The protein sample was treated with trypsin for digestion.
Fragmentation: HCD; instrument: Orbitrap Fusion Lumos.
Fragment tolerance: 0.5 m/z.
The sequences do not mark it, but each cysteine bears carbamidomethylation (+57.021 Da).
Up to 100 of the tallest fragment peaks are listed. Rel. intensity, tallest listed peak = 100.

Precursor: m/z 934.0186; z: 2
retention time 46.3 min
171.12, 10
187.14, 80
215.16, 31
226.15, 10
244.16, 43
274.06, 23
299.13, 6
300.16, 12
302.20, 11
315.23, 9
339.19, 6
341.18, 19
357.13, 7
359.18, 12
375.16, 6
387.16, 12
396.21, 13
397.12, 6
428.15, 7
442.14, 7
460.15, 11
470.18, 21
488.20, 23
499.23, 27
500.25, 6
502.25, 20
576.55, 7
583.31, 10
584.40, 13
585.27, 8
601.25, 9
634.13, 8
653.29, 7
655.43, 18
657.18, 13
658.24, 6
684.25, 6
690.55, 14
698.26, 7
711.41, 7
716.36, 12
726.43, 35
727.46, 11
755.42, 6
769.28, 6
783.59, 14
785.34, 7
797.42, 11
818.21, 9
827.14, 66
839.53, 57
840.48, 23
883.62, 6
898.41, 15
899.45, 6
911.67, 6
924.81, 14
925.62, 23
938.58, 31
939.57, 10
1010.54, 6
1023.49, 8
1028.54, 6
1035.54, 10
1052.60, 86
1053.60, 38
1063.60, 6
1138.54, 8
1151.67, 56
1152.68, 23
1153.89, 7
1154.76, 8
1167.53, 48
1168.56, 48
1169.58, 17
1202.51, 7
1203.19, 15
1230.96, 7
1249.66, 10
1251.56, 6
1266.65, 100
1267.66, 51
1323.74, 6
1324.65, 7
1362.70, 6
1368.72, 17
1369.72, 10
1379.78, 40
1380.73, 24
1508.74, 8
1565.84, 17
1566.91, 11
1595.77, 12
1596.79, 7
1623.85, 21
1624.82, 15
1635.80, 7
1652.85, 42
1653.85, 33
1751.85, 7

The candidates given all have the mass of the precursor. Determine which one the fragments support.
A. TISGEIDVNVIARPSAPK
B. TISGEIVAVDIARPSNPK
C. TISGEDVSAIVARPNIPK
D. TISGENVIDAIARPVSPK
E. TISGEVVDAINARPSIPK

Answer: A (TISGEIDVNVIARPSAPK). Matched b and y fragment ions: 31 for A, 25 for B, 17 for C, 19 for D and 16 for E.

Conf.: 0.99
Peak labels: 187.14 = a2 | 215.16 = b2 | 226.15 = y2-18 | 244.16 = y2 | 274.06 = a3 | 302.20 = b3 | 315.23 = y3 | 341.18 = b4-18 | 359.18 = b4 | 460.15 = a5 | 470.18 = b5-18 | 488.20 = b5 | 499.23 = y5 | 500.25 = y5 iso1 | 576.55 = y11^2 | 583.31 = b6-18 | 601.25 = b6 | 634.13 = y12^2 | 655.43 = y6 | 690.55 = y13^2 | 698.26 = b7-18 | 716.36 = b7 | 726.43 = y7 | 727.46 = y7 iso1 | 755.42 = y14^2 | 783.59 = y15^2 | 797.42 = b8-18 | 827.14 = y16^2 | 839.53 = y8 | 840.48 = y8 iso1 | 883.62 = y17^2 | 924.81 = parent-18^2 | 938.58 = y9 | 939.57 = y9 iso1 | 1010.54 = b10-18 | 1028.54 = b10 | 1035.54 = y10-17 | 1052.60 = y10 | 1053.60 = y10 iso1 | 1151.67 = y11 | 1152.68 = y11 iso1 | 1249.66 = y12-17 | 1266.65 = y12 | 1267.66 = y12 iso1 | 1362.70 = y13-17 | 1368.72 = b13 | 1369.72 = b13 iso1 | 1379.78 = y13 | 1380.73 = y13 iso1 | 1508.74 = y14 | 1565.84 = y15 | 1566.91 = y15 iso1 | 1623.85 = b16 | 1624.82 = b16 iso1 | 1635.80 = y16-17 | 1652.85 = y16 | 1653.85 = y16 iso1